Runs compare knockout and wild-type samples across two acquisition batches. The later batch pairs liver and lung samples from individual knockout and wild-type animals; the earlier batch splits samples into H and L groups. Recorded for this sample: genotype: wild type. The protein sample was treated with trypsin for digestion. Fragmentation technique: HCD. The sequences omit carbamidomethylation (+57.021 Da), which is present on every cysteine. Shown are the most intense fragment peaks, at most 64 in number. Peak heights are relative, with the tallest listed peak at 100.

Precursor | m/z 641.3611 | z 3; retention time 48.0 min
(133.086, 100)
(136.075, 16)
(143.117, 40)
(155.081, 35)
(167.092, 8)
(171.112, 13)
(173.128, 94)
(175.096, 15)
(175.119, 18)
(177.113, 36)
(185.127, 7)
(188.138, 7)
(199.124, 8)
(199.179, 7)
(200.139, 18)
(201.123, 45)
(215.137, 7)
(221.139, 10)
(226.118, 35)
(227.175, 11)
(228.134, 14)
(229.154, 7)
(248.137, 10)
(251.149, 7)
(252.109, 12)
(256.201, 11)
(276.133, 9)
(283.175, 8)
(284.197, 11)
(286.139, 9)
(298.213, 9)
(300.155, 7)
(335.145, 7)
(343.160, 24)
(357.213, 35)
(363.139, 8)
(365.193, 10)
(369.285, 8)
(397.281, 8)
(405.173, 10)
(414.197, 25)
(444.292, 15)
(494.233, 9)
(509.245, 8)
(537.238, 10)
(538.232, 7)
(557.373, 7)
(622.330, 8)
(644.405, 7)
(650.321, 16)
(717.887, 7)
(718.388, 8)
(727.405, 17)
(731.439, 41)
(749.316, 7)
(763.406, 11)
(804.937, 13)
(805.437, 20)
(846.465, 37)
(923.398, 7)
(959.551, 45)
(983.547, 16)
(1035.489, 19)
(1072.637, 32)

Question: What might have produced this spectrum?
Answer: SLIGVEGGHLIDSSLGVLR (prob. 99%)

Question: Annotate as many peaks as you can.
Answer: 173.13 [a2] | 175.12 [y1] | 201.12 [b2] | 252.11 [int(GGH)] | 284.20 [int(LIG)] | 286.14 [int(GVE)] | 343.16 [int(GVEG)] | 357.21 [int(SLGV)] | 365.19 [int(GGHL)] | 444.29 [y4] | 557.37 [y5] | 644.41 [y6] | 717.89 [y14-H2O++] | 718.39 [y14-H2O++ isotope] | 731.44 [y7] | 804.94 [y16++] | 805.44 [y16++ isotope] | 846.47 [y8] | 959.55 [y9] | 1072.64 [y10]

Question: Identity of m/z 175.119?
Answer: That's y1 at m/z 175.119, in other words the last residue (R), charge 1+.